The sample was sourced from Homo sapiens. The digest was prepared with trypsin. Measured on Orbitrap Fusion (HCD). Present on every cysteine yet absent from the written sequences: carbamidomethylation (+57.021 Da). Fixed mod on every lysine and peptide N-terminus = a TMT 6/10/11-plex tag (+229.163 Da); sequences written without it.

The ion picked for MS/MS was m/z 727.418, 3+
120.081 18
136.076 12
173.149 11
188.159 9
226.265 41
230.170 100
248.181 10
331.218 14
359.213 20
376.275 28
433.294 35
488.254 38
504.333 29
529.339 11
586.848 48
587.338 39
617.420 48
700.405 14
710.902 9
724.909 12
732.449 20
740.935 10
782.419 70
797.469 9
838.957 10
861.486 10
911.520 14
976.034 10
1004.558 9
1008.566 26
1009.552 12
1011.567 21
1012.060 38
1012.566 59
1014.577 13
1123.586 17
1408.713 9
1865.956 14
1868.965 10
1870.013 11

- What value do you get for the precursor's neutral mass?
  2179.232 Da = 3 × (m/z − 1.00728).

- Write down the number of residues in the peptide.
  Peptide length = 13 residues.

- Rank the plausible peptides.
  EEVLKDFEDLAGK
Conf.: firm, 99%
Other candidates: -

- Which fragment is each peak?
  imm. F at 120.081; intact tag at 230.170; a(1) at 331.218; b(1) at 359.213; y(1) at 376.275; y(2) at 433.294; b(2) at 488.254; y(3) at 504.333; b(5)(2+) at 529.339; b(6)(2+) at 586.848; y(4) at 617.420; b(4) at 700.405; b(8)(2+) at 724.909; y(5) at 732.449; y(9)(2+) at 740.935; b(9)(2+) at 782.419; y(10)(2+) at 797.469; b(10)(2+) at 838.957; y(6) at 861.486; y(12)(2+) at 911.520; y(7) at 1008.566; y(8) at 1123.586

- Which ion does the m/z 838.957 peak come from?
  That's b(10)(2+) at m/z 838.957, in other words the first 10 residues (EEVLKDFEDL), charge 2+.

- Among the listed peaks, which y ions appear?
  y1, y2, y3, y4, y5, y6, y7, y8, y9, y10 and y12.